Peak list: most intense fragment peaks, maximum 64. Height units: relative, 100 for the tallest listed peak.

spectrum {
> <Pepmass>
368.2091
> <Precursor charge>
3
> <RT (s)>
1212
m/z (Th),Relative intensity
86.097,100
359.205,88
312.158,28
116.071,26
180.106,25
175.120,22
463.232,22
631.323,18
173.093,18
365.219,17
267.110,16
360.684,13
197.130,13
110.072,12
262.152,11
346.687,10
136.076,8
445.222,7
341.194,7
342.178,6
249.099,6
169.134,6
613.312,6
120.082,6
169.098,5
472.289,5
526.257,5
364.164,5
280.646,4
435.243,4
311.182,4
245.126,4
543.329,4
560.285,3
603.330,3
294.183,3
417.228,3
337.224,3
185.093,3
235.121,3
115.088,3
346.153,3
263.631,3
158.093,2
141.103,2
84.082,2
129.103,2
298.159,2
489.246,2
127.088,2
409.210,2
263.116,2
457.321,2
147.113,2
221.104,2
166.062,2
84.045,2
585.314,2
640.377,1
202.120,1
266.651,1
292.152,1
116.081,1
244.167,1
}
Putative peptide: EHPVPALPSR
Est. probability: 90%
Alternatives: none in contention
PTMs: none
Formula: C49H79N15O14
Calculated monoisotopic mass: 1101.5931 Da
Mass error: +11.2 ppm
From protein: Hematopoietic cell-specific Lyn substrate 1 (HCLS1, A0A9L0TC63)
Protein's organism: Equus caballus
Order not fixed by the main ion series: E1-H2
Peak assignments:
  84.045 imm E-H2O
  86.097 imm L/I
  110.072 imm H
  141.103 internal PA-CO
  158.093 y(1)-NH3
  169.098 internal PA
  169.134 internal PV-CO
  175.120 y(1)
  180.106 y(3)^2+
  185.093 internal PS
  197.130 internal PV
  235.121 internal HP
  245.126 y(2)-NH3
  249.099 b(2)-H2O
  262.152 y(2)
  267.110 b(2)
  280.646 b(5)^2+
  294.183 internal PVP
  341.194 y(3)-H2O
  342.178 y(3)-NH3
  346.153 b(3)-H2O
  359.205 y(3)
  364.164 b(3)
  365.219 internal PVPA
  445.222 b(4)-H2O
  463.232 b(4)
  472.289 y(4)
  543.329 y(5)
  560.285 b(5)
  603.330 a(6)
  613.312 b(6)-H2O
  631.323 b(6)
  640.377 y(6)

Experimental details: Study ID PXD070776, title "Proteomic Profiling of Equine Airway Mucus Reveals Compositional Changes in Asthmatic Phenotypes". The biological material was derived from Equus caballus. Conditions of this sample: material: airway mucus from bronchoalveolar lavage fluid; extract: Alcian Blue precipitated mucus pellet, FASP tryptic digest. enzyme=trypsin. The mass spectrometer used was Q Exactive HF, with HCD as the fragmentation method.